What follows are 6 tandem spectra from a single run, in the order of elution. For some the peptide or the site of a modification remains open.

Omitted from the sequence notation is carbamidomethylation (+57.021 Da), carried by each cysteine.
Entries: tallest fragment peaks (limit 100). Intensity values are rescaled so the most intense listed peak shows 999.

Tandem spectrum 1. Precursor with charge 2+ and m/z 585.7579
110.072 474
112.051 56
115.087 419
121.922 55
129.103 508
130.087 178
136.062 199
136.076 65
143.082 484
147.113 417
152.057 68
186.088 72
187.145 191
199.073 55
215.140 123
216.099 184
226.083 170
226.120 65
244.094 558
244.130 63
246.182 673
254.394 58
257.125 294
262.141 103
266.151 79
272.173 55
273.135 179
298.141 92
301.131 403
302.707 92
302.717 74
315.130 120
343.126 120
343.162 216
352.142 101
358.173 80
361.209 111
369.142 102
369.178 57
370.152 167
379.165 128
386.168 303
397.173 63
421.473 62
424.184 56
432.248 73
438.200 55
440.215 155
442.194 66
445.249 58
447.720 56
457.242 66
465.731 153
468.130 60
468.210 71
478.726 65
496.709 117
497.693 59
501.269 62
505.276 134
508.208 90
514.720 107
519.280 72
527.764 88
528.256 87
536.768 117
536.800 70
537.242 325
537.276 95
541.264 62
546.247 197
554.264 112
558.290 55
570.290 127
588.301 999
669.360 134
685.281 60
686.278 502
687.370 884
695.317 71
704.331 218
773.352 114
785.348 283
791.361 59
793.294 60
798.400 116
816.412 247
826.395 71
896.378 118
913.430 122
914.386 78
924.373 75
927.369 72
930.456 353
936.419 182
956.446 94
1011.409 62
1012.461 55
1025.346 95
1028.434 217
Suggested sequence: AANEVSS[+79.9663]ADVK - 0.60 / AANEVS[+79.9663]SADVK - 0.35
Positional isomers that this scan does not fully resolve.
Protein match: Limbic system-associated membrane protein (LSAMP, Q13449)
Assignments for the first candidate:
ion	m/z
a2	115.09
y1-H2O	129.10
y1-NH3	130.09
b2	143.08
y1	147.11
AN internal	186.09
NE-CO internal	216.10
NE-H2O internal	226.08
NE internal	244.09
y2	246.18
b3	257.13
ANE internal	315.13
NEV internal	343.16
a4	358.17
y3	361.21
b4-NH3	369.14
b4	386.17
y4	432.25
y9-H3PO4(2+)	465.73
b5-NH3	468.21
y5-H3PO4	501.27
y9(2+)	514.72
parent-H3PO4(2+)	536.77
b6-H2O	554.26
y6-H3PO4	588.30
y6	686.28
y7-H3PO4	687.37
y7	785.35
y8-H3PO4	816.41
y8-H2O	896.38
y8	914.39
y9-H3PO4	930.46
y9-NH3	1011.41
y9	1028.43

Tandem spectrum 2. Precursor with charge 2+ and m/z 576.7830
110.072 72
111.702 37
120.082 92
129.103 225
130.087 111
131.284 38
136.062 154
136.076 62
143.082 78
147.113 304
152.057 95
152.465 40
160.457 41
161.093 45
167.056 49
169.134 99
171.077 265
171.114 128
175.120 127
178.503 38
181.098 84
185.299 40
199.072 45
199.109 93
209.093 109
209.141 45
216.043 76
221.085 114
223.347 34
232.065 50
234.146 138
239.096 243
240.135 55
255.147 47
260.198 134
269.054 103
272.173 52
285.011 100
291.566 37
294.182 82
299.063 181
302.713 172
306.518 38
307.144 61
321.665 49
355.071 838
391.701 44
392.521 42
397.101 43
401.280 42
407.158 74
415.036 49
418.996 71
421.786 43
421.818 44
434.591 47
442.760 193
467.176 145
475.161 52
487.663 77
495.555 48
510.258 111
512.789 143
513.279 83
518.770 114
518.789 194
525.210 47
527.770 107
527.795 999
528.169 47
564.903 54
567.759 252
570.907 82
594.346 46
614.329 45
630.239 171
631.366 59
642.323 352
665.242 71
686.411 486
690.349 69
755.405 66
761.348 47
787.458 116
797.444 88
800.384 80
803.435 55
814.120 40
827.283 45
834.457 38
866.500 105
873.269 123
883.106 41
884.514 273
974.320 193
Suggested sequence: S[+79.9663]TPTPELISK - 0.65 / ST[+79.9663]PTPELISK - 0.30
Positional isomers that this scan does not fully resolve.
Protein match: SH3-containing GRB2-like protein 3-interacting protein 1 (SGIP1, Q9BQI5)
Assignments for the first candidate:
ion	m/z
y1-H2O	129.10
y1-NH3	130.09
y1	147.11
b2-H3PO4	171.08
y2	234.15
b2	269.05
y8(2+)	442.76
parent-H3PO4(2+)	527.80
y6	686.41
y7	787.46
y8-H2O	866.50
y8	884.51

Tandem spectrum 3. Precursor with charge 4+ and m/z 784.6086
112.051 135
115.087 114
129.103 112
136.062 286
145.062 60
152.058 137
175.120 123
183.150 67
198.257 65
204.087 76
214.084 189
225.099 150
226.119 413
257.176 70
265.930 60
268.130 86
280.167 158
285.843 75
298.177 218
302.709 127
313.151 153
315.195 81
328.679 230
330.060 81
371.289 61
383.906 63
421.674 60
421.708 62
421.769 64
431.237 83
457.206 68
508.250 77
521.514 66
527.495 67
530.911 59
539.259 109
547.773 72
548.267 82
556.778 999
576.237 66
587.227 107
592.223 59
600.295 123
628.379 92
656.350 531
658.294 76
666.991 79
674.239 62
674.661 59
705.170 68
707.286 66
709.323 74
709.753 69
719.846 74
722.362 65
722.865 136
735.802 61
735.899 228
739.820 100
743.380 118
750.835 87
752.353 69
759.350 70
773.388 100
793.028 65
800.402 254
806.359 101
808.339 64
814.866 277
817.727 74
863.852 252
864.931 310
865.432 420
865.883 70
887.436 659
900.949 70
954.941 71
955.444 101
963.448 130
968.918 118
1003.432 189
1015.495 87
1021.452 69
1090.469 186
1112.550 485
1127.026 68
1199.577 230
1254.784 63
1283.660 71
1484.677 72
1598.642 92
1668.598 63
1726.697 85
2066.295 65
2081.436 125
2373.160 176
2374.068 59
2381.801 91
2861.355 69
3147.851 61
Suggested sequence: SGS[+79.9663]PSQQRLS[+79.9663]PQGQQPLSPQSGSPQQQR - 0.75 / SGS[+79.9663]PS[+79.9663]QQRLSPQGQQPLSPQSGSPQQQR - 0.15 / SGSPS[+79.9663]QQRLS[+79.9663]PQGQQPLSPQSGSPQQQR - 0.05
Positional isomers that this scan does not fully resolve.
Protein match: Synapsin-3 (SYN3, O14994)
Assignments for the first candidate:
ion	m/z
b2	145.06
y1	175.12
b3-H3PO4	214.08
PQ internal	226.12
PLS-H2O internal	280.17
PLS internal	298.18
PSQ internal	313.15
y5(2+)	328.68
y3	431.24
PQSGS internal	457.21
y9(2+)	508.25
PQGQQ internal	539.26
y10-H2O(2+)	547.77
y10-NH3(2+)	548.27
y10(2+)	556.78
y11(2+)	600.30
y5	656.35
b12-H3PO4(2+)	658.29
b12(2+)	707.29
b13(2+)	735.80
y6	743.38
b14-H3PO4(2+)	750.84
y7	800.40
b15-H3PO4(2+)	814.87
b15(2+)	863.85
y8	887.44
b18-H3PO4(2+)	963.45
b17(2+)	968.92
b9-H2O	1003.43
y9	1015.50
b9	1021.45
b10-H3PO4	1090.47
y10	1112.55
y11	1199.58
b14	1598.64
b15	1726.70

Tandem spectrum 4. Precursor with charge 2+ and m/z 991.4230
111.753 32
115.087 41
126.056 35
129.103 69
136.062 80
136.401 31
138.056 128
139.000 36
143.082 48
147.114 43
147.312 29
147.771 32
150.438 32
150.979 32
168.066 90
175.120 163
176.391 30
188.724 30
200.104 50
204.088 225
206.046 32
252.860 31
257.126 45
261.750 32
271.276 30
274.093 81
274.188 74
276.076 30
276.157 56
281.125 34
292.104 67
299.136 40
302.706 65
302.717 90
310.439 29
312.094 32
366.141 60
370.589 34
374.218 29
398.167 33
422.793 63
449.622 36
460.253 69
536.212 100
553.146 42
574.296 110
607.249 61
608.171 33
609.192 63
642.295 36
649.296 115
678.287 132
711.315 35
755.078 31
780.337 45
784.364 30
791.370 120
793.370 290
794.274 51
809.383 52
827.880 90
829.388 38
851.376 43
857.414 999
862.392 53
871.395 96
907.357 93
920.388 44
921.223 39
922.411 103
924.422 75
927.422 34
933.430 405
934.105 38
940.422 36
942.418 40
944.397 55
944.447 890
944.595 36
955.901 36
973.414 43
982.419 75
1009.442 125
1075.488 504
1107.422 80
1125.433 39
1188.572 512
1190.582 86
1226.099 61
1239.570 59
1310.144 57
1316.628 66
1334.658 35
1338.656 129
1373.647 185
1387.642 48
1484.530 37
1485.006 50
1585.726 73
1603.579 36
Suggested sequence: AASS[+79.9663]PDGQLMSPGENGEVR - 0.98
PTMs: phosphorylation on S4 | Formula: C76H125N24O34PS | Calculated monoisotopic mass: 1980.8248 Da | Protein match: Protein kinase C epsilon type (PRKCE, Q02156)
Assignments:
ion	m/z
a2	115.09
b2	143.08
y1	175.12
y2	274.19
b4-H3PO4	299.14
PDGQ internal	398.17
y4	460.25
y5	574.30
b6	609.19
PDGQLM internal	642.30
y15-H2O(2+)	784.36
y15(2+)	793.37
b8	794.27
b9-H3PO4	809.38
y16-H3PO4(2+)	827.88
y8	857.41
y17-H3PO4(2+)	871.40
b9	907.36
y17(2+)	920.39
y9-NH3	927.42
b10-H3PO4	940.42
y9	944.45
y18(2+)	955.90
parent-H2O(2+)	982.42
y10	1075.49
b11-H2O	1107.42
b11	1125.43
y11	1188.57
y12	1316.63
y13	1373.65
y15	1585.73

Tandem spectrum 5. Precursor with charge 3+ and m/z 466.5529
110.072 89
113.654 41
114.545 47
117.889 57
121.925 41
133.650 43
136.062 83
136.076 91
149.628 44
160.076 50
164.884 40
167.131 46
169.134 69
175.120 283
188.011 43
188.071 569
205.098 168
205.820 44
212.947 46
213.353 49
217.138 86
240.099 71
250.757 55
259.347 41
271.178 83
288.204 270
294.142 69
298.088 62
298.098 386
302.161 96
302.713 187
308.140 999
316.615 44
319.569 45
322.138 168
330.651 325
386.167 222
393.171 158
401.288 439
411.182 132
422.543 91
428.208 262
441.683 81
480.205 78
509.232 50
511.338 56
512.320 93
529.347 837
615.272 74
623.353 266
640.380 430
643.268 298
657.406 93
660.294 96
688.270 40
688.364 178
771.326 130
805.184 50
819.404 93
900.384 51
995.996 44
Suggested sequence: HCLS[+79.9663]YQQLLR - 0.99
PTMs: phosphorylation on S4 | Formula: C57H93N18O19PS | Calculated monoisotopic mass: 1396.6323 Da | Protein match: 3-hydroxy-3-methylglutaryl-CoA lyase, cytoplasmic (HMGCLL1, Q8TB92)
Assignments:
ion	m/z
imm H	110.07
imm Y	136.08
y1	175.12
y2-NH3	271.18
y2	288.20
b2	298.10
b5-H3PO4(2+)	322.14
b6-H3PO4(2+)	386.17
b3-H2O	393.17
y3	401.29
b3	411.18
b4-H3PO4	480.21
y4-H2O	511.34
y4-NH3	512.32
y4	529.35
y5-NH3	640.38
b5-H3PO4	643.27
y5	657.41
b6-H3PO4	771.33

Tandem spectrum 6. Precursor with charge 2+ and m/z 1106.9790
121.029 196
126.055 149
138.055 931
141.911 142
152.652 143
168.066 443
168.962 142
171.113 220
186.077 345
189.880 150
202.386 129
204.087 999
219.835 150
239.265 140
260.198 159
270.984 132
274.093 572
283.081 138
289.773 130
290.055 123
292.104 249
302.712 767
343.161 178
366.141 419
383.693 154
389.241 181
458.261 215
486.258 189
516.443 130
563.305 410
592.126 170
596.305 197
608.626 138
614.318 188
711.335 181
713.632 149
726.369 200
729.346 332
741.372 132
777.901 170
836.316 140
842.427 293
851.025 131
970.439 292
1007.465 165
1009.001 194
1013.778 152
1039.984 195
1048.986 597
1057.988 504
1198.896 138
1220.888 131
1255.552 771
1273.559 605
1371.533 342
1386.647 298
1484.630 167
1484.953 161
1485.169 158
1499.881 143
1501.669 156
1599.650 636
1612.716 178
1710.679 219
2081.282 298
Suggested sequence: LGESVQDLSS[+79.9663]FDEYSSELK - 0.80 / LGESVQDLS[+79.9663]SFDEYSSELK - 0.20
Positional isomers that this scan does not fully resolve.
Protein match: V-type proton ATPase subunit H (ATP6V1H, Q9UI12)
Assignments for the first candidate:
ion	m/z
b2	171.11
y2	260.20
VQD internal	343.16
y3	389.24
y4-H2O	458.26
b5	486.26
y5	563.31
b6-H2O	596.31
b6	614.32
b7-H2O	711.34
y6	726.37
b7	729.35
b8	842.43
y8	970.44
parent-H3PO4(2+)	1057.99
y11-H3PO4	1273.56
y11	1371.53
y12-H3PO4	1386.65
y12	1484.63
y13-H3PO4	1501.67
y13	1599.65
y14-NH3	1710.68

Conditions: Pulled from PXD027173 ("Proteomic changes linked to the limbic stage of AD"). Species: Homo sapiens. Recorded for this sample: material: brain tissue, perirhinal cortex; clinical group: Alzheimer's disease (Braak stage III-IV); extract: Fe(III)-IMAC phosphopeptide enrichment. The digestion used trypsin. Fragment spectra were generated by HCD and measured on Q Exactive HF.